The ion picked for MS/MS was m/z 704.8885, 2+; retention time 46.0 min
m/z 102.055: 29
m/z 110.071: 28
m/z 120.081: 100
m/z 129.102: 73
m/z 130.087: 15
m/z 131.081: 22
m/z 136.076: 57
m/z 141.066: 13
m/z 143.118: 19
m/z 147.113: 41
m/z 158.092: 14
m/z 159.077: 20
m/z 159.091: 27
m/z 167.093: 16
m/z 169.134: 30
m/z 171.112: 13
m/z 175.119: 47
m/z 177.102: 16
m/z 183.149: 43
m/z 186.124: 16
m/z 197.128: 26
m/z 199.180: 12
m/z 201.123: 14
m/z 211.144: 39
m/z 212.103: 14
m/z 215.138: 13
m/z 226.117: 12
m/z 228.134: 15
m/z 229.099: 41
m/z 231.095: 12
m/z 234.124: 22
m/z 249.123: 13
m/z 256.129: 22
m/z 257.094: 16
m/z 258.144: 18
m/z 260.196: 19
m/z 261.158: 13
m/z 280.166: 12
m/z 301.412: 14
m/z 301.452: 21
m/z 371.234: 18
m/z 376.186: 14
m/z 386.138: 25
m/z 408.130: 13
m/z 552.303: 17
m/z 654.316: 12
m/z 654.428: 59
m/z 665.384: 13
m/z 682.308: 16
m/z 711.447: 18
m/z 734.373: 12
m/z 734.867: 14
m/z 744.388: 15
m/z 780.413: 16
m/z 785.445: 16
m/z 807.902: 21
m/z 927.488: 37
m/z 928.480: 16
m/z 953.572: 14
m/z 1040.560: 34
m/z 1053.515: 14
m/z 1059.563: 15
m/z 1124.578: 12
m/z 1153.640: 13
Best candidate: [Carbamidomethyl]-TPILFDIYEIK, 85%
Modified residues: carbamidomethylation on the N-terminus | Mass error: -1.8 ppm | Explained intensity: 40% | Backbone bonds with an ion: 9 of 10 | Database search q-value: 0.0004
Marked peaks:
ion	m/z
imm(E)	102.055
imm(F)	120.081
y1-H2O	129.102
y1-NH3	130.087
a1	131.081
imm(Y)	136.076
y1	147.113
b1	159.077
a2	228.134
b2	256.129
y2	260.196
y3-H2O	371.234
LFD internal	376.186
y4	552.303
y5	665.384
b6	744.388
y6	780.413
y7	927.488
y8	1040.560
y9	1153.640

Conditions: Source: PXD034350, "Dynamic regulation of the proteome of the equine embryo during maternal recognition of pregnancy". The sample was sourced from Equus caballus. Conditions of this sample: material: embryo (conceptus). The proteins were cleaved with trypsin. Mass spectrometer Q Exactive HF, fragmentation HCD.